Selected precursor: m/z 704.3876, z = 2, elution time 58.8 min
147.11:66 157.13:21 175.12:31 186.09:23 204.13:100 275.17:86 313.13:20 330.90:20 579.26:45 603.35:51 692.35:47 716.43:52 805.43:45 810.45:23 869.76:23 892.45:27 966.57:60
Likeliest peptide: AANNAHLISQLAGK
Probability: 0.99
Other possibilities: nothing close
Modifications: none | Chemical formula: C60H102N20O19 | Theoretical neutral mass: 1406.7630 Da | Precursor error: -1.7 ppm | Intensity explained: 78% | Bond coverage: 7 of 13 | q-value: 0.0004 | From protein: dITP/XTP pyrophosphatase (yggV, Q1LQ39) | Residues: 99-112 | Protein's organism: Cupriavidus metallidurans | Precursor neutral mass: 1406.761 Da | Termini: one end was not made by the enzyme | Residues the ladder does not order: A1-A5, S9-L11
Fragment annotation: y1 (147.11), int AN (186.09), y2 (204.13), y3 (275.17), b6 (579.26), y6 (603.35), b7 (692.35), y7 (716.43), b8 (805.43), y9 (966.57)

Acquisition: Species of origin: Cupriavidus metallidurans CH34. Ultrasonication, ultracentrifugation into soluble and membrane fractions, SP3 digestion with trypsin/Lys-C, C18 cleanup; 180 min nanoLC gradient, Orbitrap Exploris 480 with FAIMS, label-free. Recorded for this sample: medium: Tris-buffered mineral salt medium with sodium gluconate. The proteins had been digested by trypsin. These are HCD spectra acquired on Orbitrap Exploris 480.